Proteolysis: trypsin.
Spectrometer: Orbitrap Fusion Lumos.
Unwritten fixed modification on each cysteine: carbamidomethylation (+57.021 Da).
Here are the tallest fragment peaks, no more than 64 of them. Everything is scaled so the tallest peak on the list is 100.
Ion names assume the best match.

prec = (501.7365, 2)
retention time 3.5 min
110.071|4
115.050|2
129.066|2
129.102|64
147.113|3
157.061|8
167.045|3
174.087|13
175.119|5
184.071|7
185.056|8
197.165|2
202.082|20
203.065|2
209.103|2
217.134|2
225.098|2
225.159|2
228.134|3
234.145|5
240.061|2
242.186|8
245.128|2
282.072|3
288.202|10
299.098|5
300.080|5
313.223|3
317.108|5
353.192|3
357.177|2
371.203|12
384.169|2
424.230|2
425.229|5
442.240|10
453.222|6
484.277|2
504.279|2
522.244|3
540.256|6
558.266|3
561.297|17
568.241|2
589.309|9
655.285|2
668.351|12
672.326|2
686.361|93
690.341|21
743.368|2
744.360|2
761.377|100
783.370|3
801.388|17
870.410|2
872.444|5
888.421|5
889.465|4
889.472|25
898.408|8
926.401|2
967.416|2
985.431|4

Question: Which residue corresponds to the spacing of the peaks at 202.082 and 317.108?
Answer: Gap 115.026: aspartate (D), residue mass 115.027.

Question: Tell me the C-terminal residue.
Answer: Lysine (K)

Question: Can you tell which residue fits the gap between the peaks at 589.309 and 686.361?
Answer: The distance between the peaks is 97.052, which fits the residue mass of proline (P), 97.053.

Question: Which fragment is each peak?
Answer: 147.113 = y1; 234.145 = y2; 371.203 = y3; 442.240 = y4; 589.309 = y5; 686.361 = y6; 801.388 = y7; 888.421 = y8; 202.082 = b2; 317.108 = b3; 129.102 = y1-H2O; 353.192 = y3-H2O; 424.230 = y4-H2O; 668.351 = y6-H2O; 783.370 = y7-H2O; 870.410 = y8-H2O; 184.071 = b2-H2O; 185.056 = b2-NH3; 299.098 = b3-H2O; 300.080 = b3-NH3; 174.087 = a2; 203.065 = int SD; 209.103 = int AH; 217.134 = int PF-CO; 225.098 = int HS; 245.128 = int PF; 453.222 = int PFAH; 540.256 = int PFAHS; 110.071 = imm H

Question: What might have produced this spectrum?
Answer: NSDPFAHSK
Probability: 99%

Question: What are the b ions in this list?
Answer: b2 and b3.

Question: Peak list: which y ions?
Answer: y1, y2, y3, y4, y5, y6, y7 and y8.

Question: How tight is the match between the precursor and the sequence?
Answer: The error is +1.8 ppm relative to the theoretical m/z of 501.7356.

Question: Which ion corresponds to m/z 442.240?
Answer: Ion y4 is the peak at m/z 442.240: the last 4 residues (AHSK), charge 1+.